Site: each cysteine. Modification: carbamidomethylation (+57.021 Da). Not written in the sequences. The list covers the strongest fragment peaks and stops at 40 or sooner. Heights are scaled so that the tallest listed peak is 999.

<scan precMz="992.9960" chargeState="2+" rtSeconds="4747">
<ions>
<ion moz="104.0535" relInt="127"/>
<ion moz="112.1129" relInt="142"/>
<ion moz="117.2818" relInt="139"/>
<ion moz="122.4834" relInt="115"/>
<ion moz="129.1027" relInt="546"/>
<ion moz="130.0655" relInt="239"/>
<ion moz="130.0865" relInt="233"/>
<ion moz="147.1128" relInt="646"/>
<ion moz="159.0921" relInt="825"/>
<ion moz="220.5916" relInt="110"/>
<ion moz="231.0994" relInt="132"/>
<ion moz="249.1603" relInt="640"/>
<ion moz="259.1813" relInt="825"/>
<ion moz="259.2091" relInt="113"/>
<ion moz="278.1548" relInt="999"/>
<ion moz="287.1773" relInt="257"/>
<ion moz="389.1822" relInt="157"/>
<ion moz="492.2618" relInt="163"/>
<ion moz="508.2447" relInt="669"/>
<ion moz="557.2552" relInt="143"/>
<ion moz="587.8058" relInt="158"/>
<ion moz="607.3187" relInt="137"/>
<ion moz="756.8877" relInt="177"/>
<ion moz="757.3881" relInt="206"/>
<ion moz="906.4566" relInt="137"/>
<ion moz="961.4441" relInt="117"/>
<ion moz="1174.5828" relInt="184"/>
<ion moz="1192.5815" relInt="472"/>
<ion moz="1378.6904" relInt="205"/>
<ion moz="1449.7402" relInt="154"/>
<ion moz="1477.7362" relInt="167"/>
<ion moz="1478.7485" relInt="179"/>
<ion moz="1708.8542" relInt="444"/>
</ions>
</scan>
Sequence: [+26.0157]-FLADFRDLTSWVTEMK [80%]
Assigned peaks: 104.0535 M immonium, 129.1027 y1-H2O, 130.0865 y1-NH3, 147.1128 y1, 159.0921 W immonium, 231.0994 TE internal, 259.1813 a2, 278.1548 y2, 287.1773 b2, 389.1822 y3-H2O, 508.2447 y4, 587.8058 b10-H2O(2+), 607.3187 y5, 756.8877 y12(2+), 757.3881 y12(2+) M+1, 906.4566 y15(2+), 1174.5828 b10-H2O, 1192.5815 b10, 1378.6904 b11, 1477.7362 b12, 1478.7485 b12 M+1

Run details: The biological material was derived from Homo sapiens. Experimental condition: run type: fraction series; material: kidney cortex biopsy, pooled; fraction: gel slice 04. Digestion of the proteins employed trypsin. Acquired on Q Exactive HF.